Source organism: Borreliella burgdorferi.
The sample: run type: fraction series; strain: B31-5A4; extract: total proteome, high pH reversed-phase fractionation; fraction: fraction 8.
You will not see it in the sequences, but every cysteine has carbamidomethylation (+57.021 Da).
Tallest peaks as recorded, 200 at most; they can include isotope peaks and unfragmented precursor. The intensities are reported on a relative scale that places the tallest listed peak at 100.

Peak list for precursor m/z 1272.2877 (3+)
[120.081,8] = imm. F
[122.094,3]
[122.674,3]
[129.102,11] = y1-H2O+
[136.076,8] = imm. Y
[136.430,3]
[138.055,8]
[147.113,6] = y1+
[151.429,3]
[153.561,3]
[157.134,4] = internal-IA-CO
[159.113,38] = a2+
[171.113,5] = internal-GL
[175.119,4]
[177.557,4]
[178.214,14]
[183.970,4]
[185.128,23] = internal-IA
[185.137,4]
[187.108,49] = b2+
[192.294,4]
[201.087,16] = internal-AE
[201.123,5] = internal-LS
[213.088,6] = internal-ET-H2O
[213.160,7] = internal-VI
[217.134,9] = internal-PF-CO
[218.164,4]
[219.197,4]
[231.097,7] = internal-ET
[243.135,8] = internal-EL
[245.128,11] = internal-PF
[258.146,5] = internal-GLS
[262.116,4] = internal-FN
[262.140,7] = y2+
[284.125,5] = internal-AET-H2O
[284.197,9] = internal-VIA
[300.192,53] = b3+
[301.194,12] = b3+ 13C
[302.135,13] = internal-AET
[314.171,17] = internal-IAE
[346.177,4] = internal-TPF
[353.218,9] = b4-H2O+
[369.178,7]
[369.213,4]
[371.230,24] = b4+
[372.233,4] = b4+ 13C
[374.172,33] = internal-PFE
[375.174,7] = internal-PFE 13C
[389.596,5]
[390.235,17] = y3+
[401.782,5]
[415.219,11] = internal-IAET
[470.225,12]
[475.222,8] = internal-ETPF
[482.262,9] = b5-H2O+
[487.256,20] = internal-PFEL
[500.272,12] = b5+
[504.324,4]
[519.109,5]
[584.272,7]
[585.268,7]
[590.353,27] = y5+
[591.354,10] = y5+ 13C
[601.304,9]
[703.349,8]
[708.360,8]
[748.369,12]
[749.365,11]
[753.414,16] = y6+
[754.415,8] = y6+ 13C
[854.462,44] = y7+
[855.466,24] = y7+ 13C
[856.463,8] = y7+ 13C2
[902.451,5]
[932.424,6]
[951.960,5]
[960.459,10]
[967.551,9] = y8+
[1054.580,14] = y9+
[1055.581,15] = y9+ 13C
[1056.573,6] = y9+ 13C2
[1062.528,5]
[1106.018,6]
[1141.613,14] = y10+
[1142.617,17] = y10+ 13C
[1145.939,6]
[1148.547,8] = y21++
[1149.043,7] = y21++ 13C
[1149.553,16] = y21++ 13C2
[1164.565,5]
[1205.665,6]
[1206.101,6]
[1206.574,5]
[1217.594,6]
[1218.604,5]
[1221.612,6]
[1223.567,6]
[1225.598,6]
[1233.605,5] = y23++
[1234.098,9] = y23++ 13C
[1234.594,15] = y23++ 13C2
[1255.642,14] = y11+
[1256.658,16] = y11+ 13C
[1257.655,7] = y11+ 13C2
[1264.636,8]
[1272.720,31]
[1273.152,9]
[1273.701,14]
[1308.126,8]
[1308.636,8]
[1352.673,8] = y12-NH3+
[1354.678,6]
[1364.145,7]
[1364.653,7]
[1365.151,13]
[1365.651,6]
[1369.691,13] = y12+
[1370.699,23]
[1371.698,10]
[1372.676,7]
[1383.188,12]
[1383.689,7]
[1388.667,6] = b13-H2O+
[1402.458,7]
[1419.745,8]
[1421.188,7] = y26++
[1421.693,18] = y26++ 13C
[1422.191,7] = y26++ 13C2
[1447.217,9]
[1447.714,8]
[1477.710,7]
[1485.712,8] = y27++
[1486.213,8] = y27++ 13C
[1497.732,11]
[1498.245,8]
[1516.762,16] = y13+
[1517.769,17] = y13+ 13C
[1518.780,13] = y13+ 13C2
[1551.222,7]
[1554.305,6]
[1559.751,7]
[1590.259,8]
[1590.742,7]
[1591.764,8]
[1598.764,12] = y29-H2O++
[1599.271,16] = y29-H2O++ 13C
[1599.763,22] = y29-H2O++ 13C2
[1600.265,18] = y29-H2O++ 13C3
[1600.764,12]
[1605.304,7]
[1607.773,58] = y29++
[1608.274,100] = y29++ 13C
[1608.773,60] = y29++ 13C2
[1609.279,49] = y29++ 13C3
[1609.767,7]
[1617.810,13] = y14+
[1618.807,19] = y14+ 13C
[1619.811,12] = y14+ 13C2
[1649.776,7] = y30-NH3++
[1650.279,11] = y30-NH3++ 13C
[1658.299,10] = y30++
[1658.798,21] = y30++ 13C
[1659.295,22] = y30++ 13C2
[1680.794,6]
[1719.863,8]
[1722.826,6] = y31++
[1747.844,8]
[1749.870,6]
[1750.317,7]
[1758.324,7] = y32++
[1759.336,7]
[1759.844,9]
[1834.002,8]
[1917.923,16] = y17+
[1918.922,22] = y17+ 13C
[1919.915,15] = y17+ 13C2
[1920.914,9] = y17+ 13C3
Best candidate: SVIAETPFELN[+0.9840]FGLSGAYGNETFNNSSITYSLKDK
Posterior probability: 60%
Close rivals: SVIAETPFELNFGLSGAYGN[+0.9840]ETFNNSSITYSLKDK, 15%; SVIAETPFELNFGLSGAYGNETFN[+0.9840]NSSITYSLKDK, 10%; SVIAETPFELNFGLSGAYGNETFNN[+0.9840]SSITYSLKDK, 10%
Too few site-determining ions to place the modification firmly.
Measured neutral mass: 3813.841 Da